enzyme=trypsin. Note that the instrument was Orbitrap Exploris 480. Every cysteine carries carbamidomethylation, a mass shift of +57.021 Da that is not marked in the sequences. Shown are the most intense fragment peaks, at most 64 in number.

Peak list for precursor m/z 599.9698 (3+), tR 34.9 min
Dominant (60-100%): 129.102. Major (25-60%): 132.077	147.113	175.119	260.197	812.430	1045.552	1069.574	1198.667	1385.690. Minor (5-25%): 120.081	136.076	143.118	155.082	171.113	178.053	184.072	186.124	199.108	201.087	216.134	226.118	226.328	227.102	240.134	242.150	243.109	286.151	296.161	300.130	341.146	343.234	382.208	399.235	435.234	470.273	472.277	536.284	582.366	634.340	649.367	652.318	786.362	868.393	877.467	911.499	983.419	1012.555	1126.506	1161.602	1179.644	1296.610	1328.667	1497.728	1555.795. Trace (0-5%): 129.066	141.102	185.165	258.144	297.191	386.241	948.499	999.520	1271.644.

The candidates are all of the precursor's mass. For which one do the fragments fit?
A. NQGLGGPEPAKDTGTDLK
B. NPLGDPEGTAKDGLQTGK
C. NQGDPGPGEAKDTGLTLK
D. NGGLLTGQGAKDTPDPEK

Choice A (NQGLGGPEPAKDTGTDLK). A count of matched b and y ions gives 12 for A, 2 for B, 5 for C and 1 for D.

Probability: 99%
Ion assignments:
mz,ion
129.10,y1-H2O
147.11,y1
243.11,b2
258.14,y5-H2O 2+
260.20,y2
297.19,int(PAK)
300.13,b3
341.15,int(GGPE)
634.34,y6
877.47,y8
948.50,y9
1045.55,y10
1271.64,y12
1328.67,y13
1385.69,y14
1555.80,y16
Looks chimeric with: KGTVYLTPYR, 2+, precursor 599.33. Ions: y1 175.12, b2 186.12, b4 386.24, y3 435.23, y4 536.28, y5 649.37, y6 812.43, y7 911.50, y9 1069.57